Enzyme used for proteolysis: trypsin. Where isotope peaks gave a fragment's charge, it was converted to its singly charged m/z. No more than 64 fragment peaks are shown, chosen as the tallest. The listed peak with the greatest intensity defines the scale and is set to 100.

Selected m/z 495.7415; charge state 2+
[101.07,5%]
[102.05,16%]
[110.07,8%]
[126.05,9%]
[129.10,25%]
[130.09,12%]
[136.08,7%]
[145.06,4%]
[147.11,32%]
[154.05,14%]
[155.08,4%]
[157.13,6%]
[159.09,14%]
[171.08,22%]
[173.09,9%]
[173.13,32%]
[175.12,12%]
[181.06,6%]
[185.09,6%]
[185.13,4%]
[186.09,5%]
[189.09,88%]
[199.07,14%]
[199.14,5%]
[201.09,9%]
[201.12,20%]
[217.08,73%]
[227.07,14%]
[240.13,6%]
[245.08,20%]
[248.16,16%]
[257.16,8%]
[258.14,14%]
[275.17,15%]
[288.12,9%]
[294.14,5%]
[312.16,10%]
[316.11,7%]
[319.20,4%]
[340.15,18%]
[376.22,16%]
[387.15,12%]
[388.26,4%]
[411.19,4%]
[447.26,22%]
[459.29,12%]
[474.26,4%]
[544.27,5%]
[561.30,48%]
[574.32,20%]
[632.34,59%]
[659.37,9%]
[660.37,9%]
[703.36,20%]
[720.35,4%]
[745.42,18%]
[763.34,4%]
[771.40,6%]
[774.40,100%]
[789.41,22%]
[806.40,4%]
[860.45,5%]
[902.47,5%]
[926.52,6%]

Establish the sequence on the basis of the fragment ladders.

The precursor m/z of 495.7415 at charge 2+ translates to a neutral mass of 989.468 Da.

Starting from water plus a proton (19.018), the y series reads from the C-terminus:
y1 147.11: +128.09 = K
y2 275.17: +128.06 = Q
y3 388.26: +113.09 = L/I
y4 459.29: +71.03 = A
y5 574.32: +115.03 = D
y6 703.36: +129.04 = E
y7 774.40: +71.04 = A
From the last y ion to the whole peptide (MH+): 216.08 = maybe D + T, or E + S; order not shown

The b series is read from the N-terminus and starts from a proton (1.007):
b2 217.08: +216.07 = maybe D + T, or E + S; order not shown
b3 288.12: +71.04 = A

These singly charged ions give only part of the sequence: <216.07>AEDALQK. I and L are not distinguished.

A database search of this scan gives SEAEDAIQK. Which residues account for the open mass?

Gap 216.07 -> SE (216.075)
The peptide's calculated mass is 989.467 Da.

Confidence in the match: high
Peak annotations:
m/z 147.11: y1
m/z 275.17: y2
m/z 388.26: y3
m/z 459.29: y4
m/z 574.32: y5
m/z 703.36: y6
m/z 774.40: y7
m/z 217.08: b2
m/z 288.12: b3
m/z 129.10: y1-H2O
m/z 130.09: y1-NH3
m/z 257.16: y2-H2O
m/z 258.14: y2-NH3
m/z 199.07: b2-H2O
m/z 189.09: a2
m/z 157.13: int AI-CO
m/z 173.09: int EA-CO
m/z 185.13: int AI
m/z 201.09: int EA
m/z 227.07: int ED-H2O
m/z 245.08: int ED
m/z 316.11: int AED
m/z 387.15: int AEDA
m/z 101.07: imm. Q
m/z 102.05: imm. E